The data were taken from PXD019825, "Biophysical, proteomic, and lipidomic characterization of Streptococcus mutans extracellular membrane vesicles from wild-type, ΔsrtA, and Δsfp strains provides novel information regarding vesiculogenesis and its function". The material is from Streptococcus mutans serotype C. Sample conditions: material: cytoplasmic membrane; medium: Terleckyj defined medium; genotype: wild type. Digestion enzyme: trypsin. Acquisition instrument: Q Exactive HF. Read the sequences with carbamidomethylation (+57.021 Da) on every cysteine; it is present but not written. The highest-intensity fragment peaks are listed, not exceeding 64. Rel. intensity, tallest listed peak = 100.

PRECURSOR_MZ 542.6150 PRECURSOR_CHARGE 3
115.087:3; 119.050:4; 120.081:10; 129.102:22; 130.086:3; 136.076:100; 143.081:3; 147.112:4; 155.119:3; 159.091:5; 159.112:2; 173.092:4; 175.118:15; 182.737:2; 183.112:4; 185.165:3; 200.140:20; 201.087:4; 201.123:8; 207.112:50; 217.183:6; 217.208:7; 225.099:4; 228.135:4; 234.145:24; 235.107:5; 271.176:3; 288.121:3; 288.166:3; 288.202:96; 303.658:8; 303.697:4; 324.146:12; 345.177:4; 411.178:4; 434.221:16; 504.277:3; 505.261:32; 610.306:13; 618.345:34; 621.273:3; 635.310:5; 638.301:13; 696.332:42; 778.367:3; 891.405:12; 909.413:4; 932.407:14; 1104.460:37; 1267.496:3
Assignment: NLWHSPSSVLAAESK
How sure: 99%
Formula: C72H112N20O23; Intensity explained: 32%; Bonds covered: 8 of 14; Taxon: Streptococcus mutans
Fragment ions:
618.345 y6
505.261 y5
234.145 y2
129.102 y1-H2O
200.140 a2
434.221 y4
610.306 a5
638.301 b5
891.405 b8-H2O
159.091 immonium W
909.413 b8
147.112 y1
173.092 y3-H2O²⁺
345.177 y3-H2O
411.178 int WHS
228.135 b2
621.273 b5-NH3
130.086 y1-NH3